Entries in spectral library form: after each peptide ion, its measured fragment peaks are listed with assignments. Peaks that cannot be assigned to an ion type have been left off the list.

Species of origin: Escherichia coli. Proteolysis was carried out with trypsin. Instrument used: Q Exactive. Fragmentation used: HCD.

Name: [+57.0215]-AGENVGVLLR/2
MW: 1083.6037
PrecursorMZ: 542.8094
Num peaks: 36
84.045 7 imm E-H2O
86.097 14 imm L/I
87.055 7 imm N
101.071 100 a1
102.055 11 imm E
129.066 2 b1
158.092 23 a2
159.076 3 int(GE-CO)
169.060 2 int(GE-H2O)
175.119 28 y1
186.087 34 b2
186.123 5 int(NV-CO)
187.071 3 int(GE)
199.180 3 int(LL-CO)
214.118 4 int(NV)
226.082 3 int(EN-H2O)
227.175 2 int(LL)
244.092 4 int(EN)
270.181 6 int(GVL)
271.140 2 int(NVG)
271.176 6 y2-NH3
288.202 7 y2
301.114 5 int(GEN)
315.129 8 b3
384.258 6 y3-NH3
401.176 2 a4
401.286 12 y3
429.171 9 b4
500.354 6 y4
528.242 3 b5
557.376 52 y5
656.445 12 y6
753.461 3 y7-NH3
770.487 18 y7
899.531 8 y8
956.553 12 y9
Estimated confidence: 90%

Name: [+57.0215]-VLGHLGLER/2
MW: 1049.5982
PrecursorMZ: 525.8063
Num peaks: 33
84.045 2 imm E-H2O
86.097 19 imm L/I
102.055 2 imm E
110.071 18 imm H
112.087 1 imm R-NH3
129.102 100 a1
158.092 1 y1-NH3
167.092 6 int(GH-CO)
175.119 13 y1
195.087 9 int(GH)
223.155 2 int(HL-CO)
242.186 35 a2
251.149 3 int(HL)
270.181 4 b2
287.135 1 y2-NH3
304.161 2 y2
308.171 8 int(LGH)
327.203 2 b3
362.708 8 y6++
365.191 1 int(GHLG)
391.216 4 y7++
417.249 1 y3
421.254 1 int(LGHL)
436.266 2 a4
447.760 4 y8++
464.261 3 b4
474.266 14 y4
570.328 1 y5-NH3
587.351 15 y5
724.407 5 y6
764.403 2 y7-NH3
781.430 33 y7
894.514 10 y8
Estimated confidence: 90%